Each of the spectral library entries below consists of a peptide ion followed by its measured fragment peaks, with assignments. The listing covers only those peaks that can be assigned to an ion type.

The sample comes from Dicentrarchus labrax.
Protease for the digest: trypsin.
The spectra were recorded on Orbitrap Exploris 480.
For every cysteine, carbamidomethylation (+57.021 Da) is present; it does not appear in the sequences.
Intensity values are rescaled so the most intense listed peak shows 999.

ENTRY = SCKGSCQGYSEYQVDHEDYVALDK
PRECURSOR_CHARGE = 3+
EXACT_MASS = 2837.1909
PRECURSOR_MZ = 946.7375
m/z | Intensity | annotation
:-: | :-: | :-:
1594.740 | 82 | y13+
1535.585 | 80 | b13+
1431.674 | 92 | y12+
1346.568 | 111 | b23++
1303.612 | 226 | y11+
1296.079 | 130 | y22++
1244.468 | 115 | b11+
1232.028 | 435 | y21++
1204.542 | 427 | y10+
1203.518 | 85 | y20++
1196.968 | 119 | b20++
1159.994 | 142 | y19++
1147.431 | 163 | b19++
1089.524 | 232 | y9+
1071.475 | 93 | y18-NH3++
1065.924 | 181 | b18++
1028.379 | 117 | b9+
1015.953 | 186 | y17++
987.437 | 81 | y16++
952.463 | 147 | y8+
940.729 | 172 | parent-H2O+++
905.908 | 128 | y15++
864.386 | 377 | y22+++
823.422 | 127 | y7+
808.308 | 107 | b7+
797.878 | 126 | y13++
759.295 | 93 | b13-H2O++
708.391 | 169 | y6+
680.249 | 109 | b6+
652.313 | 89 | y11++
520.216 | 114 | b5+
446.259 | 361 | y4+
433.187 | 169 | b4+
376.165 | 91 | b3+
375.222 | 269 | y3+
262.139 | 612 | y2+
248.070 | 504 | b2+
220.075 | 133 | a2+
147.113 | 420 | y1+
136.075 | 367 | Imm-Y
130.086 | 178 | y1-NH3+
129.102 | 999 | y1-H2O+
//
Chance of being right: 99%

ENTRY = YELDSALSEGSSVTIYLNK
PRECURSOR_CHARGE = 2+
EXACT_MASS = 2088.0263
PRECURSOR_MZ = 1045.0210
m/z | Intensity | annotation
:-: | :-: | :-:
1410.753 | 289 | y13+
1297.666 | 593 | y12+
1210.628 | 240 | y11+
751.437 | 213 | y6+
679.290 | 128 | b6+
537.304 | 579 | y4+
521.224 | 137 | b4+
387.189 | 120 | internal LDSA
374.240 | 156 | y3+
293.113 | 610 | b2+
265.118 | 284 | a2+
261.156 | 328 | y2+
147.113 | 227 | y1+
136.076 | 999 | Imm-Y
130.086 | 147 | y1-NH3+
129.102 | 419 | y1-H2O+
//
Chance of being right: 99%

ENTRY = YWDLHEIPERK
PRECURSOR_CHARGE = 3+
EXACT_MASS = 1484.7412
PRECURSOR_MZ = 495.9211
m/z | Intensity | annotation
:-: | :-: | :-:
908.491 | 56 | y7+
771.436 | 194 | y6+
661.845 | 198 | y10++
653.333 | 53 | y10-NH3++
642.394 | 109 | y5+
568.806 | 162 | y9++
529.309 | 337 | y4+
511.293 | 96 | y8++
454.750 | 186 | y7++
366.177 | 75 | internal DLH
322.154 | 101 | a2+
303.213 | 59 | y2+
267.107 | 41 | internal HE
251.150 | 52 | internal LH
159.091 | 79 | Imm-W
147.113 | 90 | y1+
136.076 | 999 | Imm-Y
130.086 | 61 | y1-NH3+
129.102 | 338 | y1-H2O+
//
Chance of being right: 99%

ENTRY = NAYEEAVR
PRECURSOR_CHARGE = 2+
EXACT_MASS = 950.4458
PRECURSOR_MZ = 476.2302
m/z | Intensity | annotation
:-: | :-: | :-:
837.413 | 88 | y7+
766.373 | 999 | y6+
603.310 | 686 | y5+
585.302 | 90 | y5-H2O+
474.268 | 360 | y4+
349.153 | 121 | b3+
345.224 | 156 | y3+
330.131 | 68 | internal EEA
257.162 | 51 | y2-NH3+
186.087 | 394 | b2+
175.119 | 294 | y1+
169.061 | 59 | b2-NH3+
158.093 | 782 | a2+
136.076 | 510 | Imm-Y
//
Chance of being right: 99%